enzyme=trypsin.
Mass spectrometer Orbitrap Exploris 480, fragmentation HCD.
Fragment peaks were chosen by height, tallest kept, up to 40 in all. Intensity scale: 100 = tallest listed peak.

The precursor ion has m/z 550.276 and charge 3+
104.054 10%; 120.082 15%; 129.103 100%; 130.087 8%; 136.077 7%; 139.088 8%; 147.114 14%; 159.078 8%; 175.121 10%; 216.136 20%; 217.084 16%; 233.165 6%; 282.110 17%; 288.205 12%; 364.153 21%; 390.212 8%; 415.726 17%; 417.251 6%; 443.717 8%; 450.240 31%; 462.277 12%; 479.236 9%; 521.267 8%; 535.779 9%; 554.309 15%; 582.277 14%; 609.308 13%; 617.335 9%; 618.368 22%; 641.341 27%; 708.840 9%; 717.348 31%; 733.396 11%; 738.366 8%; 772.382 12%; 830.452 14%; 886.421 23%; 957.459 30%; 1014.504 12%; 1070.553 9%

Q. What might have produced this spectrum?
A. SKSEFLANMSHEIR
Estimated confidence: 90%

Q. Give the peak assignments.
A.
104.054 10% Imm-M; 120.082 15% Imm-F; 129.103 100% ?; 130.087 8% ?; 136.077 7% ?; 139.088 8% ?; 147.114 14% ?; 159.078 8% ?; 175.121 10% y1; 216.136 20% b2; 217.084 16% internal-SE; 233.165 6% ?; 282.110 17% ?; 288.205 12% y2; 364.153 21% internal-SEF; 390.212 8% ?; 415.726 17% ?; 417.251 6% y3; 443.717 8% y7++; 450.240 31% ?; 462.277 12% ?; 479.236 9% y8++; 521.267 8% y13+++; 535.779 9% y9++; 554.309 15% y4; 582.277 14% ?; 609.308 13% y10++; 617.335 9% ?; 618.368 22% ?; 641.341 27% y5; 708.840 9% y12-NH3++; 717.348 31% y12++; 733.396 11% ?; 738.366 8% ?; 772.382 12% y6; 830.452 14% ?; 886.421 23% y7; 957.459 30% y8; 1014.504 12% ?; 1070.553 9% y9